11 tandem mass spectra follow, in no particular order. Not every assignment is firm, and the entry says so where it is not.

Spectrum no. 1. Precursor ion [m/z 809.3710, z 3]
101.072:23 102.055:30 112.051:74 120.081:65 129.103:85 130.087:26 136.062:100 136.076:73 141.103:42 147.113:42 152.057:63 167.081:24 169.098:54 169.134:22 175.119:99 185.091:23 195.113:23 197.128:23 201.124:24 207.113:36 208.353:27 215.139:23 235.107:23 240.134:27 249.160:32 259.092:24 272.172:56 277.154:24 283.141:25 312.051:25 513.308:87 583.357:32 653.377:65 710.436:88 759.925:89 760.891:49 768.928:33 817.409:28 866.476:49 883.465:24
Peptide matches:
1) ASTPDKQPPSSFM(ox)LENS(ph)PPATK [0.40]
2) AST(ph)PDKQPPSSFM(ox)LENSPPATK [0.10]
Labelled peaks for the first candidate:
147.11: y1
513.31: y5
129.10: y1-H2O
130.09: y1-NH3
101.07: imm. Q
102.06: imm. E
120.08: imm. F

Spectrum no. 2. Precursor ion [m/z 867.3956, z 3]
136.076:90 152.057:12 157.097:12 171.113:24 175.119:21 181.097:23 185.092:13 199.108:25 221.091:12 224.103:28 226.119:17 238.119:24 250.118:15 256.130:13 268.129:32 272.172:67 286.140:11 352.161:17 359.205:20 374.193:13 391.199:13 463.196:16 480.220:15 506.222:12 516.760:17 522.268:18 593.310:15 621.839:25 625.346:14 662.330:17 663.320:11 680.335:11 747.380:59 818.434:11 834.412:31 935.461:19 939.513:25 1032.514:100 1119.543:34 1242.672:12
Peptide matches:
1) S(ph)PGQQLSPTSPTGYSPTSPQYSPR [0.70]
2) SPGQQLSPTS(ph)PTGYSPTSPQYSPR [0.15]
3) SPGQQLS(ph)PTSPTGYSPTSPQYSPR [0.10]
Labelled peaks for the first candidate:
175.12: y1
272.17: y2
359.21: y3
522.27: y4
747.38: y6
374.19: y6²⁺
834.41: y7
935.46: y8
1032.51: y9
516.76: y9²⁺
1119.54: y10
224.10: b3-H3PO4
352.16: b4-H3PO4
480.22: b5-H3PO4
593.31: b6-H3PO4
680.34: b7-H3PO4
157.10: int(SP-CO)
171.11: int(PT-CO)
181.10: int(PT-H2O)
185.09: int(SP)
199.11: int(PT)
221.09: int(GY)
226.12: int(PQ)
238.12: int(PTG-H2O)
256.13: int(PTG)
268.13: int(SPT-H2O)
286.14: int(SPT)
506.22: int(PTGYS)
136.08: imm. Y

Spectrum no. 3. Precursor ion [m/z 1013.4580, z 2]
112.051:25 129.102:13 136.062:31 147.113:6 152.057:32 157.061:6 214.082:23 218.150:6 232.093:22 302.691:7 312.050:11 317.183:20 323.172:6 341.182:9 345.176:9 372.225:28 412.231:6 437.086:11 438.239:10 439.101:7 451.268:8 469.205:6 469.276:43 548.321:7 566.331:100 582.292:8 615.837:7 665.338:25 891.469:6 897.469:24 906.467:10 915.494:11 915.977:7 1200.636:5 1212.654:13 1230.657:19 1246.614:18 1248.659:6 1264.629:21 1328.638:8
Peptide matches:
1) SSGLSS(ph)VPASRPSS(ph)PPPGAK [0.55]
2) SSGLS(ph)SVPASRPSS(ph)PPPGAK [0.20]
3) SSGLSS(ph)VPAS(ph)RPSSPPPGAK [0.05]
4) SSGLSS(ph)VPASRPS(ph)SPPPGAK [0.05]
Labelled peaks for the first candidate:
147.11: y1
218.15: y2
372.23: y4
469.28: y5
566.33: y6
1328.64: y13
232.09: b3
345.18: b4
129.10: y1-H2O
1230.66: y13-H3PO4
615.84: y13-H3PO4²⁺
157.06: b2-H2O
214.08: b3-H2O
317.18: a4
323.17: int(PPGA)
412.23: int(PASR)

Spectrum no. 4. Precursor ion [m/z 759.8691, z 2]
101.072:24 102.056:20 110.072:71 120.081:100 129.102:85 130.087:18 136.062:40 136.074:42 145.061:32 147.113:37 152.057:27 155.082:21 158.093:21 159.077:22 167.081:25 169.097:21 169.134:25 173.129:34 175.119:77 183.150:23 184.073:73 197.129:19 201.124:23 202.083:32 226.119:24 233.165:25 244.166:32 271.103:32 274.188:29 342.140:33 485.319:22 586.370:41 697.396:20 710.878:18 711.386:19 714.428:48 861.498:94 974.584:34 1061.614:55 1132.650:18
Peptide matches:
1) SGGSASLFQTLS(ph)RK [0.80]
2) SGGSASLFQT(ph)LSRK [0.15]
Labelled peaks for the first candidate:
147.11: y1
145.06: b2
202.08: b3
129.10: y1-H2O
130.09: y1-NH3
485.32: y4-H3PO4
586.37: y5-H3PO4
714.43: y6-H3PO4
861.50: y7-H3PO4
974.58: y8-H3PO4
1061.61: y9-H3PO4
1132.65: y10-H3PO4
184.07: b3-H2O
271.10: b4-H2O
342.14: b5-H2O
710.88: prec-H3PO4²⁺
159.08: int(SA)
173.13: int(SL-CO)
201.12: int(SL)
101.07: imm. Q
120.08: imm. F
711.39: prec-H3PO4²⁺ M+1

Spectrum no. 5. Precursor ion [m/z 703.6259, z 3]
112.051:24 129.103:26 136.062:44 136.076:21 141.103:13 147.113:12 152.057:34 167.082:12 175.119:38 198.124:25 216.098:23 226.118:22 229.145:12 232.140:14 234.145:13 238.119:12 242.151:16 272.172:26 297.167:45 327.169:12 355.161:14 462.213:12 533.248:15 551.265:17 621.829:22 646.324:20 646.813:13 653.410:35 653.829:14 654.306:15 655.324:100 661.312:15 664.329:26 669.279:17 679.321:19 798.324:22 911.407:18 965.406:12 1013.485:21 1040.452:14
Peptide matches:
1) TNS(ph)YAGSVNGLNGDGAASMSR [0.30]
2) TNSY(ph)AGSVNGLNGDGAASMSR [0.25]
3) TNSYAGS(ph)VNGLNGDGAASMSR [0.20]
4) TNSYAGSVNGLNGDGAAS(ph)MSR [0.10]
Labelled peaks for the first candidate:
175.12: y1
551.27: y5
679.32: y7
965.41: y10
216.10: b2
462.21: y4-H2O
533.25: y5-H2O
661.31: y7-H2O
136.08: imm. Y

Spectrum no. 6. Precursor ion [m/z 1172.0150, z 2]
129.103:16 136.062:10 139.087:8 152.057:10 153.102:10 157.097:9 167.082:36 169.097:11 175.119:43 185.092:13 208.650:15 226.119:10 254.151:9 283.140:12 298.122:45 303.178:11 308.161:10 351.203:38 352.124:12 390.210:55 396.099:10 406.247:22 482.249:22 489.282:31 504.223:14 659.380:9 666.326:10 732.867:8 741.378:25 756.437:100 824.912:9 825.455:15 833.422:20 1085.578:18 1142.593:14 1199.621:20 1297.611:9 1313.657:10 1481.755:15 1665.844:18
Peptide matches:
1) AIS(ph)PMPSPANGGPYS(ph)PGLVSQR [0.99]
Calculated mass: 2342.0167 Da | Bonds covered: 8 of 21 | Residues whose order the peaks leave open: A1-S3, P4-N10, G11-S15, G17-L18
Labelled peaks:
175.12: y1
303.18: y2
390.21: y3
489.28: y4
659.38: y6
756.44: y7
1297.61: y12
352.12: b3
825.46: y8-H3PO4
1085.58: y10-H3PO4
1142.59: y11-H3PO4
1199.62: y12-H3PO4
1313.66: y13-H3PO4
1481.76: y15-H3PO4
741.38: y15-H3PO4²⁺
1665.84: y17-H3PO4
833.42: y17-H3PO4²⁺
254.15: b3-H3PO4
351.20: b4-H3PO4
482.25: b5-H3PO4
666.33: b7-H3PO4
157.10: int(PS-CO)
167.08: int(PS-H2O)
169.10: int(PA)
185.09: int(PS)
283.14: int(PAN)
396.10: int(S(ph)PM)

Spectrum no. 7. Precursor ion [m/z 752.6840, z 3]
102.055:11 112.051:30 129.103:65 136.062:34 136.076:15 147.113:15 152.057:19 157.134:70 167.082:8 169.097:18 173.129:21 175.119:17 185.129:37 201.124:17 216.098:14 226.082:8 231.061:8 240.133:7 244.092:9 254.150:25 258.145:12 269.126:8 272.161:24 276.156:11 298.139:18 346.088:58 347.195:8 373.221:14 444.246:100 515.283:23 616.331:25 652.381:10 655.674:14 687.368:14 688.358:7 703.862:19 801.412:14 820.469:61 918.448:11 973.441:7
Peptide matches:
1) ALSLAS(ph)TKGGSSDAENATAPAEK [0.30]
2) ALSLASTKGGSS(ph)DAENATAPAEK [0.25]
3) ALSLASTKGGS(ph)SDAENATAPAEK [0.20]
4) ALSLAST(ph)KGGSSDAENATAPAEK [0.10]
Labelled peaks for the first candidate:
147.11: y1
276.16: y2
347.20: y3
444.25: y4
515.28: y5
258.15: y5²⁺
616.33: y6
687.37: y7
801.41: y8
185.13: b2
272.16: b3
129.10: y1-H2O
254.15: b3-H2O
157.13: a2
169.10: int(AP)
173.13: int(LS-CO)
201.12: int(LS)
216.10: int(EN-CO)
226.08: int(EN-H2O)
240.13: int(APA)
244.09: int(EN)
298.14: int(PAE)
102.06: imm. E

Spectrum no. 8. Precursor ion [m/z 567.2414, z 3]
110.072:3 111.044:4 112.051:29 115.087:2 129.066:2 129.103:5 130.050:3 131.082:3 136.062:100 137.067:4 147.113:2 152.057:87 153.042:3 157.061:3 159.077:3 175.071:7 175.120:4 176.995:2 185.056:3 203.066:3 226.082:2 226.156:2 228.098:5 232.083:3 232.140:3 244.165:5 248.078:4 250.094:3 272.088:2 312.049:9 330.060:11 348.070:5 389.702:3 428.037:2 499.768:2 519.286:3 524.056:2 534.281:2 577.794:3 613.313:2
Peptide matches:
1) DSSSASS(ph)PTRPSESPK [0.70]
2) DSSSASSPTRPSES(ph)PK [0.10]
Labelled peaks for the first candidate:
147.11: y1
244.17: y2
499.77: y9²⁺
203.07: b2
129.10: y1-H2O
226.16: y2-H2O
534.28: y10-H3PO4²⁺
577.79: y11-H3PO4²⁺
613.31: y12-H3PO4²⁺
185.06: b2-H2O
272.09: b3-H2O
175.07: a2

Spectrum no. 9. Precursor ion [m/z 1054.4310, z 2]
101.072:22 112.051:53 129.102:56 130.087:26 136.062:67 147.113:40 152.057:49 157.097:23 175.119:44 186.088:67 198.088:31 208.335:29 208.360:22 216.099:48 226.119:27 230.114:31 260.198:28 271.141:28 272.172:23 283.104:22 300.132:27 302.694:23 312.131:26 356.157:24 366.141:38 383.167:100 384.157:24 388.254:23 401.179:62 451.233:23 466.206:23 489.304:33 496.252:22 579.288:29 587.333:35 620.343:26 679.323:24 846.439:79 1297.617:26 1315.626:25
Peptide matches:
1) ANNTIT(ph)PSSS(ph)EPEMTQIK [0.35]
2) ANNTIT(ph)PSS(ph)SEPEMTQIK [0.30]
3) ANNTIT(ph)PS(ph)SSEPEMTQIK [0.20]
Labelled peaks for the first candidate:
147.11: y1
260.20: y2
388.25: y3
489.30: y4
620.34: y5
846.44: y7
186.09: b2
300.13: b3
401.18: b4
129.10: y1-H2O
130.09: y1-NH3
1315.63: y12-H3PO4
283.10: b3-NH3
383.17: b4-H2O
384.16: b4-NH3
496.25: b5-H2O
198.09: int(NT-H2O)
216.10: int(NT)
230.11: int(TQ)
101.07: imm. Q

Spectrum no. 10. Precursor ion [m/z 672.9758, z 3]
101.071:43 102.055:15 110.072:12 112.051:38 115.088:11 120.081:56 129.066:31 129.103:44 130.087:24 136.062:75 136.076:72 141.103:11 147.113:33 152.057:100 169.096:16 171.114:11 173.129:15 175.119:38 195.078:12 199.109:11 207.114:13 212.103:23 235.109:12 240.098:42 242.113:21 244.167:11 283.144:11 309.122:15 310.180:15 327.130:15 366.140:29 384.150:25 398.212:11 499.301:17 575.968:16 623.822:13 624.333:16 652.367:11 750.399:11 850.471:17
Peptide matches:
1) (pyro)-QQSGFQQAQT(ph)PTTGALYK [0.85]
Calculated mass: 2015.8990 Da | Bonds covered: 7 of 17 | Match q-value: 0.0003 | Residues whose order the peaks leave open: Q1-Q2, F5-T10, P11-T12, T13-L16
Labelled peaks:
147.11: y1
310.18: y2
652.37: y6
850.47: y8
240.10: b2
327.13: b3
384.15: b4
129.10: y1-H2O
130.09: y1-NH3
309.12: b3-H2O
366.14: b4-H2O
212.10: a2
101.07: imm. Q
120.08: imm. F
136.08: imm. Y

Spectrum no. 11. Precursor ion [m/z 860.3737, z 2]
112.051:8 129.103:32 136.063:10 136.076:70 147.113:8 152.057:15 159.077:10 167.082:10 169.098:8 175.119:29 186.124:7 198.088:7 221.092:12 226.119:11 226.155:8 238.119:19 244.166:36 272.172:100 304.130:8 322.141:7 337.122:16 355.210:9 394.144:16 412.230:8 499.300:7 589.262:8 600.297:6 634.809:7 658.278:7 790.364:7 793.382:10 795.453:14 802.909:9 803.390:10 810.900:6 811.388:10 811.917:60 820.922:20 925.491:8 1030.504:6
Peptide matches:
1) (ac)-MYGTGTGAQTGVTT(ph)PR [0.85]
Calculated mass: 1718.7335 Da | Bonds covered: 4 of 15 | Residues whose order the peaks leave open: M1-Y2, T4-T14
Labelled peaks:
175.12: y1
272.17: y2
337.12: b2
394.14: b3
355.21: y3-H3PO4
811.39: prec-H3PO4²⁺
304.13: int(YGT-H2O)
322.14: int(YGT)
136.08: imm. Y

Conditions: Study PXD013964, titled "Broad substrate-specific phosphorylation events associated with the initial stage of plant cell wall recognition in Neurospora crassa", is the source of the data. The material is from Neurospora crassa. Digestion protease: trypsin. The data come from Q Exactive.